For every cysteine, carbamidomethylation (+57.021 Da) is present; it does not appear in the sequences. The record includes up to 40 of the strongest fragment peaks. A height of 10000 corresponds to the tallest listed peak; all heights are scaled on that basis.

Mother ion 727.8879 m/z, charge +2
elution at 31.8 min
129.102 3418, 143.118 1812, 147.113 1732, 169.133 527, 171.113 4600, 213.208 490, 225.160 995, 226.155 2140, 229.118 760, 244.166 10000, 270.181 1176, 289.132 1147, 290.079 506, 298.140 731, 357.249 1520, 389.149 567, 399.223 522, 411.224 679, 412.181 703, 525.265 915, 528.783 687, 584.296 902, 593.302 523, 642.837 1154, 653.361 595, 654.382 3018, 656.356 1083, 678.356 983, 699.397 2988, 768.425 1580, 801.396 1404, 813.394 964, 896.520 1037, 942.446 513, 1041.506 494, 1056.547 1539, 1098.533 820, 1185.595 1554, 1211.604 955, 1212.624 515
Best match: VAVECKNPAELPK
Posterior probability: 99%
Modified residues: only the fixed ones | Calculated mass: 1453.7599 Da | Precursor mass error: +0.9 ppm | Intensity explained: 83% | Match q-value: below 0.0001 | Protein: Tr-type G domain-containing protein (DPMN_107685, A0A9D4K7C8) | Protein positions: 501-513 | Neutral mass: 1453.761 Da | Order taken from the database: P8-E10
Fragment assignments: y2 = 244.166, b2 = 171.113, y1-H2O = 129.102, y6 = 654.382, y2-H2O = 226.155, a2 = 143.118, y1 = 147.113, y7 = 768.425, y10 = 1185.595, y9 = 1056.547, y3 = 357.249, b7 = 801.396, b3 = 270.181, y11++ = 642.837, internal CK = 289.132, y8 = 896.520, y12++ = 678.356, b11 = 1211.604, y10-H2O++ = 584.296, b10 = 1098.533, internal VE = 229.118, internal PAE = 298.140, internal NPAE = 412.181, y9++ = 528.783, internal PAEL = 411.224, internal VEC = 389.149, y10++ = 593.302, b4 = 399.223, internal EC = 290.079

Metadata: Sample: Dreissena polymorpha. For digestion, trypsin was used. These spectra were measured on Q Exactive.